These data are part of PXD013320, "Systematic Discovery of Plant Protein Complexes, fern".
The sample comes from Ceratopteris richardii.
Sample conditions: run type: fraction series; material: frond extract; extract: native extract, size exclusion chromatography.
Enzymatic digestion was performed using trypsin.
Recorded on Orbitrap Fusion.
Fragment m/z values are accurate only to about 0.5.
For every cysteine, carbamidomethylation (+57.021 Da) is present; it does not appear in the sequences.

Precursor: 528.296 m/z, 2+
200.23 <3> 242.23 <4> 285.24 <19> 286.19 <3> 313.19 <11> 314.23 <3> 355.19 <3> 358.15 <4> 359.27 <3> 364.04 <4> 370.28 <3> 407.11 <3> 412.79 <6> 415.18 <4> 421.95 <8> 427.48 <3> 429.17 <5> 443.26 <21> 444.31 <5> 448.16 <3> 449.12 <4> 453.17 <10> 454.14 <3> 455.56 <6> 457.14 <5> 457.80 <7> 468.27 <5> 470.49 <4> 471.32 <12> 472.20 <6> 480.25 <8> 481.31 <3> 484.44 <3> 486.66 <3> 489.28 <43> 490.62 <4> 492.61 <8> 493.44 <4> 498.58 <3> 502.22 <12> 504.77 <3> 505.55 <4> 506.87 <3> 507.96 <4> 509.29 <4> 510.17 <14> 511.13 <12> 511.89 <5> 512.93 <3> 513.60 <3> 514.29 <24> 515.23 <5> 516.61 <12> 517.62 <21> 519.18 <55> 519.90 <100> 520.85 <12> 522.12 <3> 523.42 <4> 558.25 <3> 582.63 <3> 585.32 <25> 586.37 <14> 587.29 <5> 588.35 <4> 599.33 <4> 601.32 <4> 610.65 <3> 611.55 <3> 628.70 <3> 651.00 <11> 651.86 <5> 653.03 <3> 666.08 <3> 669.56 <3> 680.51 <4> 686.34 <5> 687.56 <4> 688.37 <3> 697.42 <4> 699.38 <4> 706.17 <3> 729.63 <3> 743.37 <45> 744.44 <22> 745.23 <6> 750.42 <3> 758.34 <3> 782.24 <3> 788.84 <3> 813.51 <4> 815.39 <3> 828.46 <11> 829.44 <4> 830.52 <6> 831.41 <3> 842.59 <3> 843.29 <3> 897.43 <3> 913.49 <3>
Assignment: AAGIGTPEAIR
P(correct): 0.99
Modifications: none; Molecular formula: C45H78N14O15; Calculated mass: 1054.5771 Da; Intensity explained: 30%; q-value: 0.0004; Protein match: Aldehyde dehydrogenase domain-containing protein (KP509_16G073500, A0A8T2T3J9); Order not fixed by the main ion series: P7-E8, A9-R11
Marked peaks: 585.32 y5 | 686.34 y6 | 743.37 y7 | 913.49 y9 | 200.23 b3 | 313.19 b4 | 370.28 b5 | 471.32 b6 | 697.42 b8 | 453.17 b6-H2O | 750.42 b9-H2O | 285.24 a4 | 443.26 a6 | 519.18 precursor-H2O^2 | 454.14 b6-H2O isotope | 744.44 y7 isotope